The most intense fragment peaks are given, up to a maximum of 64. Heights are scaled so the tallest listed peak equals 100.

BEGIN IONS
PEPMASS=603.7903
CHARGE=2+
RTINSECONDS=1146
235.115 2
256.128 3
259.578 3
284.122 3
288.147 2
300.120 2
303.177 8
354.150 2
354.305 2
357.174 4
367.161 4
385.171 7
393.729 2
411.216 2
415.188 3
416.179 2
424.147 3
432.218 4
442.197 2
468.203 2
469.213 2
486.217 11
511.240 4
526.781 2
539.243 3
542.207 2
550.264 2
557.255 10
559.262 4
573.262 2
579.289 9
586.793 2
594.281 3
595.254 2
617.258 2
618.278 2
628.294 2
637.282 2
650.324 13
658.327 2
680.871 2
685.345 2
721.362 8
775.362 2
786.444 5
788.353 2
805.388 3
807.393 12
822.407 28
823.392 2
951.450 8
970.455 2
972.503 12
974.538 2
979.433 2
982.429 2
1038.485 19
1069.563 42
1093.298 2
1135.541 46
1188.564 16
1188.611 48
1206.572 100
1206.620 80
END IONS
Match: APSETAAFEQR
Match confidence: 0.99
Other candidates: nothing close
PTMs: none | Mass error: -1.3 ppm | Matched intensity: 51% | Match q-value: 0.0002 | From protein: Thioredoxin (CCNA_00109, A0A0H3C5Z7) | Taxon: Caulobacter vibrioides | Neutral mass: 1205.566 Da
Fragment annotation: [(1206.572, "parent"), (1135.541, "y10"), (822.407, "y7"), (1038.485, "y9"), (650.324, "y5"), (486.217, "b5"), (557.255, "b6"), (579.289, "y4"), (303.177, "y2"), (951.450, "y8"), (721.362, "y6"), (385.171, "b4"), (367.161, "b4-18"), (432.218, "y3"), (357.174, "a4"), (559.262, "y10-18(2+)"), (539.243, "b6-18"), (805.388, "y7-17"), (415.188, "y3-17"), (256.128, "b3"), (468.203, "b5-18"), (775.362, "b8"), (628.294, "b7")]

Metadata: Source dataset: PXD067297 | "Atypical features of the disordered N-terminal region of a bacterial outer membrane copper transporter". Sample species: Caulobacter vibrioides NA1000. Sample details: strain: NA1000; medium: PYE. Digestion enzyme: trypsin. The mass spectrometer was timsTOF Pro.